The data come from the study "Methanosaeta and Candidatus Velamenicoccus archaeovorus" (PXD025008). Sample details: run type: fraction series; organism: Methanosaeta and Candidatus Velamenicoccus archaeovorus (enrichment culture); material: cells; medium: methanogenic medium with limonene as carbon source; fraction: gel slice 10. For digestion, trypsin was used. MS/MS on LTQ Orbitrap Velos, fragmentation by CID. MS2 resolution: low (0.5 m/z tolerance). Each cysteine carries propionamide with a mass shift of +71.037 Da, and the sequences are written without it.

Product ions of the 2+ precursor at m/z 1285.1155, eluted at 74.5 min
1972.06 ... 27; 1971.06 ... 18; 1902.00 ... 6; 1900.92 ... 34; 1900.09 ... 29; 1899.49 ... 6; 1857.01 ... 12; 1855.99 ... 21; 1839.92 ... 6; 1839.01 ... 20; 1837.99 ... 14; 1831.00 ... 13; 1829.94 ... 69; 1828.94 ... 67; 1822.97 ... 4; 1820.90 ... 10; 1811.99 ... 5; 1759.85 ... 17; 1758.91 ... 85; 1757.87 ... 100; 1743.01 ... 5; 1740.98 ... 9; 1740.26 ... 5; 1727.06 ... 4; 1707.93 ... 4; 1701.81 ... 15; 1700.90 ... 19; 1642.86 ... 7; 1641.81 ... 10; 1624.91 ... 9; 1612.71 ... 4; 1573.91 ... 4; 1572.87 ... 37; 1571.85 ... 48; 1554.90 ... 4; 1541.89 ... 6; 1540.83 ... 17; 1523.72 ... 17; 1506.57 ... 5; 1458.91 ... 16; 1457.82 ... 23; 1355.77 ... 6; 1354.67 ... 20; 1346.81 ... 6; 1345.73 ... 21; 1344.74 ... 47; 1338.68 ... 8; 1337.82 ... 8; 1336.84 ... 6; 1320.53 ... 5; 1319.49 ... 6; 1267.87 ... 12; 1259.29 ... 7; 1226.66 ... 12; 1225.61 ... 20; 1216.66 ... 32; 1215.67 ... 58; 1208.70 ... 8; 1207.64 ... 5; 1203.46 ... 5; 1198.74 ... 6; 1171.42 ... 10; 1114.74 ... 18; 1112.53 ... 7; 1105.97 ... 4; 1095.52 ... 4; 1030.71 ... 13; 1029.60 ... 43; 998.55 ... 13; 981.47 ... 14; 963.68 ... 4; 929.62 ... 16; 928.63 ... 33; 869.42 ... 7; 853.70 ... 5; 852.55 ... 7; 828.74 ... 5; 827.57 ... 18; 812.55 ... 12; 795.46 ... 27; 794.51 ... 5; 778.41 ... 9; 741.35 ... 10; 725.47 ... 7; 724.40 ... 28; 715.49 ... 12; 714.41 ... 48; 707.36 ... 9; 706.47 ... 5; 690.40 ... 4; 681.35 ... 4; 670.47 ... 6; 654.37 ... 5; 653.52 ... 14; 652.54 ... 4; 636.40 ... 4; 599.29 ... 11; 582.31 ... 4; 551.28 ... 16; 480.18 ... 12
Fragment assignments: {"y15": 1757.87, "y15 isotope": 1758.91, "y16 isotope": 1829.94, "y16": 1828.94, "y10": 1215.67, "y6": 714.41, "y13": 1571.85, "y11": 1344.74, "y9": 1029.60, "y13 isotope": 1572.87, "y17 isotope": 1900.92, "y8": 928.63, "y10 isotope": 1216.66, "y17": 1900.09, "b7-NH3": 724.40, "b8-NH3": 795.46, "y18 isotope": 1972.06, "y12": 1457.82, "y11 isotope": 1345.73, "b17": 1855.99, "b13": 1354.67, "b12": 1225.61, "b17-NH3": 1839.01, "y14": 1700.90, "y7": 827.57, "y18": 1971.06, "y20^2": 1114.74, "b14-NH3": 1523.72, "b14": 1540.83, "y5": 551.28, "y12 isotope": 1458.91, "y8 isotope": 929.62, "y14 isotope": 1701.81, "b10-NH3": 981.47, "b17-H2O": 1837.99, "y9 isotope": 1030.71, "b10": 998.55, "b8": 812.55, "b12 isotope": 1226.66, "y6 isotope": 715.49, "b17 isotope": 1857.01, "y4": 480.18, "b5": 599.29, "y21^2": 1171.42, "b15": 1641.81, "b7": 741.35, "y15-NH3": 1740.98, "b12-NH3": 1208.70, "b11": 1112.53, "b7-NH3 isotope": 725.47, "b9-NH3": 852.55, "b9": 869.42, "b15 isotope": 1642.86, "b14 isotope": 1541.89, "b17-NH3 isotope": 1839.92, "b13-H2O": 1336.84, "b13 isotope": 1355.77, "b6": 670.47, "y10-NH3": 1198.74, "b16": 1743.01, "y16-NH3": 1811.99, "b12-H2O": 1207.64, "b8-H2O": 794.51, "y7 isotope": 828.74, "y13-NH3": 1554.90, "b11-NH3": 1095.52, "b5-NH3": 582.31}
Possible peptides:
1. NNLQEAAAGENLEWTTLYADFAK, 0.99
Elemental formula: C114H169N29O39
Calculated monoisotopic mass: 2568.2132 Da
Share of listed intensity explained: 86%
Backbone bonds with an ion: 17 of 22
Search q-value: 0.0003
Observed mass: 2568.216 Da
Order taken from the database: Q4-E5, D20-K23